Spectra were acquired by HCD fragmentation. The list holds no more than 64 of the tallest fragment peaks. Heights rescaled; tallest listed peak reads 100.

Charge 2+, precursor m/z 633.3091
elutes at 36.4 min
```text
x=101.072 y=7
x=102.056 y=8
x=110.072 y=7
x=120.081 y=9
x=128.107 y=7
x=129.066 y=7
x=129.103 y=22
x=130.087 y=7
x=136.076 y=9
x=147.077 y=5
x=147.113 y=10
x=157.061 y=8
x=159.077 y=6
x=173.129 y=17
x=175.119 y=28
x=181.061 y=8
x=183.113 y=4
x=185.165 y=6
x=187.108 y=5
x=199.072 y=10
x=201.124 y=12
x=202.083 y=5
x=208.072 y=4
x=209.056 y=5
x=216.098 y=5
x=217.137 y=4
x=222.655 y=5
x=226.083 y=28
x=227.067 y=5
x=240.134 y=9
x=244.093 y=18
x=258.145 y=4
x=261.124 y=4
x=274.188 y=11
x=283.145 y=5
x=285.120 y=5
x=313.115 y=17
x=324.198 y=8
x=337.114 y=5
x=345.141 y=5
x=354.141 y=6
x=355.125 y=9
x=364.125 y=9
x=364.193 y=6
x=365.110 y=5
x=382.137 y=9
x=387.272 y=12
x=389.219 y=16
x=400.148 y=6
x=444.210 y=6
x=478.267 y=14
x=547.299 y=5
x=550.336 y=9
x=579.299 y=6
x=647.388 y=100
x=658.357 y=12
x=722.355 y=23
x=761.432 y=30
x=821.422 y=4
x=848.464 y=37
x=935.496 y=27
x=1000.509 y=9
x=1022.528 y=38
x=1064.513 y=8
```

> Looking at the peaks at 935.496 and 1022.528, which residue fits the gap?
Measured gap 87.032 versus residue mass 87.032: a match to serine (S).

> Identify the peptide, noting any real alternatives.
ENSSSNPYLVR, 99%

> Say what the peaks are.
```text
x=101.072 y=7 unknown
x=102.056 y=8 a1
x=110.072 y=7 unknown
x=120.081 y=9 unknown
x=128.107 y=7 unknown
x=129.066 y=7 unknown
x=129.103 y=22 unknown
x=130.087 y=7 unknown
x=136.076 y=9 Y immonium
x=147.077 y=5 unknown
x=147.113 y=10 unknown
x=157.061 y=8 unknown
x=159.077 y=6 unknown
x=173.129 y=17 unknown
x=175.119 y=28 y1
x=181.061 y=8 unknown
x=183.113 y=4 unknown
x=185.165 y=6 unknown
x=187.108 y=5 unknown
x=199.072 y=10 unknown
x=201.124 y=12 unknown
x=202.083 y=5 int NS
x=208.072 y=4 unknown
x=209.056 y=5 unknown
x=216.098 y=5 a2
x=217.137 y=4 unknown
x=222.655 y=5 unknown
x=226.083 y=28 b2-H2O
x=227.067 y=5 b2-NH3
x=240.134 y=9 unknown
x=244.093 y=18 b2
x=258.145 y=4 unknown
x=261.124 y=4 int PY
x=274.188 y=11 y2
x=283.145 y=5 unknown
x=285.120 y=5 unknown
x=313.115 y=17 b3-H2O
x=324.198 y=8 y5++
x=337.114 y=5 unknown
x=345.141 y=5 unknown
x=354.141 y=6 unknown
x=355.125 y=9 unknown
x=364.125 y=9 unknown
x=364.193 y=6 unknown
x=365.110 y=5 unknown
x=382.137 y=9 unknown
x=387.272 y=12 y3
x=389.219 y=16 unknown
x=400.148 y=6 b4-H2O
x=444.210 y=6 unknown
x=478.267 y=14 unknown
x=547.299 y=5 unknown
x=550.336 y=9 y4
x=579.299 y=6 unknown
x=647.388 y=100 y5
x=658.357 y=12 unknown
x=722.355 y=23 unknown
x=761.432 y=30 y6
x=821.422 y=4 unknown
x=848.464 y=37 y7
x=935.496 y=27 y8
x=1000.509 y=9 unknown
x=1022.528 y=38 y9
x=1064.513 y=8 unknown
```